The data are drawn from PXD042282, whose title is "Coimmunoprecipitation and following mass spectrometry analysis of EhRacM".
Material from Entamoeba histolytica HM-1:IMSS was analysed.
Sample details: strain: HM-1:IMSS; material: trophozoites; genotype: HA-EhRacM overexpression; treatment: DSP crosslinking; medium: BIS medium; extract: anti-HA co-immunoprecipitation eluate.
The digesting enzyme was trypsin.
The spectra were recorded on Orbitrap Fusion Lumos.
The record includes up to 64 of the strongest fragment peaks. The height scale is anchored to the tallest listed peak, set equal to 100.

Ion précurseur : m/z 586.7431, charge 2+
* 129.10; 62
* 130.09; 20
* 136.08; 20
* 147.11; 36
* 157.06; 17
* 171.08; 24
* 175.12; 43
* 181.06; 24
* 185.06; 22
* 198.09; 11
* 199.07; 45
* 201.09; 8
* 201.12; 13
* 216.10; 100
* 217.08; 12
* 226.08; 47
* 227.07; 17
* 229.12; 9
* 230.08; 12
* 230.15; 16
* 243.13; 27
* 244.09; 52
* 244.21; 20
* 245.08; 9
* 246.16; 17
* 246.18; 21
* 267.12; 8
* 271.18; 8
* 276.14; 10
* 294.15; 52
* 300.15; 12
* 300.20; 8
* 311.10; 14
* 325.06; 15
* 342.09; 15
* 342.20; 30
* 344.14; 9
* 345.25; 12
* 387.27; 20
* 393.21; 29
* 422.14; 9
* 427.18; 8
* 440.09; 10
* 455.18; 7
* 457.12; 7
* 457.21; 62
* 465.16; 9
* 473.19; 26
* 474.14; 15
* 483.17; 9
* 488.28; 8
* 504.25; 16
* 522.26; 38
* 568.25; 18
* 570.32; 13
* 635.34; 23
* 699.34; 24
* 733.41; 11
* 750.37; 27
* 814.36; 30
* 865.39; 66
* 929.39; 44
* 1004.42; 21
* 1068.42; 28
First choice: NEDDIEYM[Oxidation]K
Chance of being right: 0.99
PTMs: oxidation on M8
Elemental formula: C48H73N11O21S
Explained intensity: 59%
Bonds covered: 6 of 8
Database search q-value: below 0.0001
From protein: phosphatidylinositol 3-kinase (EHI_095130, C4M4S6)
Position in protein: 1074-1082
Protein's organism: Entamoeba histolytica
Measured neutral mass: 1171.472 Da
Peak annotations: 216.10 a2, 865.39 y7-CH4SO, 129.10 y1-H2O, 457.21 y3, 244.09 b2, 294.15 y2, 226.08 b2-H2O, 929.39 y7, 522.26 y4-CH4SO, 147.11 y1, 814.36 y6, 393.21 y3-CH4SO, 750.37 y6-CH4SO, 473.19 int EDDI, 699.34 y5, 635.34 y5-CH4SO, 130.09 y1-NH3, 136.08 imm(Y), 568.25 y4-H2O, 227.07 b2-NH3, 230.15 y2-CH4SO, 474.14 b4, 342.09 b3-NH3, 276.14 y2-H2O, 344.14 int DDI, 457.12 b4-NH3